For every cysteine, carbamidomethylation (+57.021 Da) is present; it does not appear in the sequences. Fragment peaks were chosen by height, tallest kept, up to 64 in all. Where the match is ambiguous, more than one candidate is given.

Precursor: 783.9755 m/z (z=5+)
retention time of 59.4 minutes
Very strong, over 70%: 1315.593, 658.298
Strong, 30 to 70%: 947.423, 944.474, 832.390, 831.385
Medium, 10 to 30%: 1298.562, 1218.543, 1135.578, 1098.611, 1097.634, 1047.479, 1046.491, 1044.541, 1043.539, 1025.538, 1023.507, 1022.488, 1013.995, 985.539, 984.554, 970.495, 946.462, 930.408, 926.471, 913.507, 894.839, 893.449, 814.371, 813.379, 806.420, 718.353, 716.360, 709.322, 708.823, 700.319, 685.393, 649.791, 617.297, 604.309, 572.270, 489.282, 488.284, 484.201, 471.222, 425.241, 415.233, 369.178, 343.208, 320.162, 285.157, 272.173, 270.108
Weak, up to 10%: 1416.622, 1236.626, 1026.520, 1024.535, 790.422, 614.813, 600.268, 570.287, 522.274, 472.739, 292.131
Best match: QYDPIVDLVQGVTADNYFGSVFATPGDVDNNDNSLR - fairly confident
PTMs: none
Molecular formula: C171H255N45O61
Calculated monoisotopic mass: 3914.8235 Da
Precursor mass error: +4.5 ppm
Explained intensity: 65%
Backbone bonds with an ion: 15 of 35
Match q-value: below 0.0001
Source protein: Porin (JAO13_04185, A0A8I1AM16)
Residues: 119-154
Neutral mass: 3914.841 Da
Annotation:
  270.108 int. PGD
  285.157 int. VQG
  292.131 b2
  320.162 int. FAT
  369.178 int. PGDV
  425.241 int. DPIV
  489.282 y4
  600.268 b5-NH3
  604.309 y5
  617.297 b5
  649.791 y12-NH3++
  658.298 y12++
  700.319 y13-NH3++
  708.823 y13++
  709.322 y13++ M+1
  716.360 b6
  718.353 y6
  813.379 b7-H2O
  814.371 b7-NH3
  831.385 b7
  832.390 y7
  926.471 b8-H2O
  930.408 y8-NH3
  944.474 b8
  947.423 y8
  1025.538 b9-H2O
  1026.520 b9-NH3
  1043.539 b9
  1044.541 b9 M+1
  1046.491 y9
  1218.543 y11
  1298.562 y12-NH3
  1315.593 y12
  1416.622 y13

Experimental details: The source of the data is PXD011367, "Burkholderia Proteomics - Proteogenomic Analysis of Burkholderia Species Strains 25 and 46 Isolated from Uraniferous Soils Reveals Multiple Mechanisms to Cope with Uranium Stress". organism=Burkholderia sp. H5.7(2011). Recorded for this sample: strain: SRS-46; genome: SAMN08567954; material: cells; treatment: untreated (no uranium); dose: 0 µM uranium; time: 1 day; medium: 4 M medium with 0.04% yeast extract. The proteins had been digested by trypsin. The experiment used Q Exactive as its mass spectrometer.